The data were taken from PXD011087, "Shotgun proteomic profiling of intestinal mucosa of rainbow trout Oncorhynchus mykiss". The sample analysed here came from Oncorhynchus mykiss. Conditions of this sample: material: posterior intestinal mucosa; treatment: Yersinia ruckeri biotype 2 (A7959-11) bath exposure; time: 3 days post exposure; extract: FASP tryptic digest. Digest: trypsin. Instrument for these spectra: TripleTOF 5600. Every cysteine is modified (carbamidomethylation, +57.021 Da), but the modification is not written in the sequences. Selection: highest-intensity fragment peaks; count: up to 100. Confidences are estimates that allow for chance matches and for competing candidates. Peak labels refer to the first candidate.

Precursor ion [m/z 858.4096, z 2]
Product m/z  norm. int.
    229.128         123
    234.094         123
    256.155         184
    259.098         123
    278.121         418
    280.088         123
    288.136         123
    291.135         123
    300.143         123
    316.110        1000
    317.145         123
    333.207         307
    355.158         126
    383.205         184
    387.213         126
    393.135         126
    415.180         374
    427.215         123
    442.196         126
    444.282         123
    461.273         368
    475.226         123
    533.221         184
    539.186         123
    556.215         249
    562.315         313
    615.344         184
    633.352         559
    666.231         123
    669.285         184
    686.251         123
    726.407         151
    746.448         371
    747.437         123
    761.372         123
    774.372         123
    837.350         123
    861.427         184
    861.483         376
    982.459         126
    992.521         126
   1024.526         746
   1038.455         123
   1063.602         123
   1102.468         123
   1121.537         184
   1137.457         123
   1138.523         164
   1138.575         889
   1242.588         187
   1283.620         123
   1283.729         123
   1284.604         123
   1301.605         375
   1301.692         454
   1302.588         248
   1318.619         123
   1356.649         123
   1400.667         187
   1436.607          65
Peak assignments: 333.207 -> y3, 461.273 -> y4, 562.315 -> y5, 633.352 -> y6, 746.448 -> y7, 861.483 -> y8, 1024.526 -> y9, 1138.575 -> y10, 1301.605 -> y11, 316.110 -> b3, 415.180 -> b4, 615.344 -> y6-H2O, 1121.537 -> y10-NH3, 1283.620 -> y11-H2O, 1284.604 -> y11-NH3, 837.350 -> b7-H2O, 1137.457 -> b10-NH3, 317.145 -> internal TQS
Proposed peptide: GEEVYNYDIATQSVK
Conf.: confident, 99%
Molecular formula: C75H114N18O28
Calculated mass: 1714.8050 Da
Error: -0.2 ppm
Cleavages seen: 10 of 14
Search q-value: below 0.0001
Source protein: Hemopexin (hpxb, A0A8C7SZC7)
Position in protein: 175-189
Residues the ladder does not order: G1-E3, S13-K15